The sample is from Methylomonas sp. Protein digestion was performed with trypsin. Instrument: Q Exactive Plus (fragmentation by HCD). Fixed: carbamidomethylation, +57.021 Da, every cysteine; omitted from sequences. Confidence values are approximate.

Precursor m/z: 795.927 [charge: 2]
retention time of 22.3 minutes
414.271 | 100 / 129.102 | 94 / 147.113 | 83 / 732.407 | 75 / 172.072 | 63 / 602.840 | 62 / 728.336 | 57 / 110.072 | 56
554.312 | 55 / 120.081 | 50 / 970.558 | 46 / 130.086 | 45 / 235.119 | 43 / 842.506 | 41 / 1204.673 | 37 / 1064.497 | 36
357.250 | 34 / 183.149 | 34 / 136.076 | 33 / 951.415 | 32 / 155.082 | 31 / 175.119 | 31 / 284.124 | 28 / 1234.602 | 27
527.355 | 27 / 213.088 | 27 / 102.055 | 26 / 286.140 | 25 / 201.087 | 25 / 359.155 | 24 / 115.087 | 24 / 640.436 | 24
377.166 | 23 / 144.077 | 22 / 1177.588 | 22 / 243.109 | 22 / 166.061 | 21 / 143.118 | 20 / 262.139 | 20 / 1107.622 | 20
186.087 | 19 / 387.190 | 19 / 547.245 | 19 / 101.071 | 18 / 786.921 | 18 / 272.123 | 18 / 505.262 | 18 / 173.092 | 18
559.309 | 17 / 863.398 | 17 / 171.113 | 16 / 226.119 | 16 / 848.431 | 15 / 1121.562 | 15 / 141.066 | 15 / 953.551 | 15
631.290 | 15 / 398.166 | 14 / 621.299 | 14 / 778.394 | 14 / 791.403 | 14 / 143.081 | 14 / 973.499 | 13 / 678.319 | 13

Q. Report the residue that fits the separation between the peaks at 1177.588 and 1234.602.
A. The difference is 57.014, which corresponds to glycine (G), residue mass 57.021.

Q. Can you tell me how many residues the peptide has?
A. Residues: 15.

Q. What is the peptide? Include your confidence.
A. LGDTPHQSDIIGPIK, probability 0.99

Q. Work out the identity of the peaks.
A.
ion	m/z
y1	147.11
y3	357.25
y4	414.27
y5	527.36
y6	640.44
y8	842.51
y9	970.56
y10	1107.62
y10²⁺	554.31
y11	1204.67
y11²⁺	602.84
b2	171.11
b3	286.14
b4	387.19
b6	621.30
b9	951.42
b10	1064.50
b11	1177.59
b12	1234.60
y1-H2O	129.10
y1-NH3	130.09
a2	143.12
precursor-H2O²⁺	786.92
internal GP	155.08
internal PH	235.12
internal PHQSDI	678.32
imm. Q	101.07
imm. H	110.07

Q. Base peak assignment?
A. Ion y4 is the peak at m/z 414.271: the last 4 residues (GPIK), charge 1+.

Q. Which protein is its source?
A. ATP synthase gamma chain (atpG, A0AA91DCS9, Methylomonas koyamae), residues 140 to 154.

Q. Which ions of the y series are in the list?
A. y1, y3, y4, y5, y6, y8, y9, y10 and y11.